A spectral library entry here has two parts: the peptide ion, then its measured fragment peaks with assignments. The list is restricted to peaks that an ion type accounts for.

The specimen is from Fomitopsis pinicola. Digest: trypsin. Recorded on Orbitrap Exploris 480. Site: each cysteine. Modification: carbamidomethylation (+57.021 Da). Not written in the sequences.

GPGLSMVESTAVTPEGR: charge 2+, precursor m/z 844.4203
127.09, 30 = a2 | 155.08, 22 = b2 | 175.12, 23 = y1 | 212.10, 49 = b3 | 297.19, 67 = a4 |
325.18, 21 = b4 | 458.24, 47 = y4 | 559.28, 24 = y5 | 917.47, 63 = y9 | 1046.50, 100 = y10 |
1145.58, 60 = y11 | 1276.61, 47 = y12 | 1363.66, 90 = y13
Match probability: 99%

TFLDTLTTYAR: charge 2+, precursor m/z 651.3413
120.08, 35 = immonium F | 136.08, 15 = immonium Y | 175.12, 20 = y1 | 221.13, 100 = a2 | 249.12, 41 = b2 |
409.22, 11 = y3 | 611.32, 26 = y5 | 642.34, 9 = parent-H2O(2+) | 724.40, 12 = y6 | 825.44, 20 = y7 |
940.47, 44 = y8 | 1053.56, 51 = y9
Match probability: 99%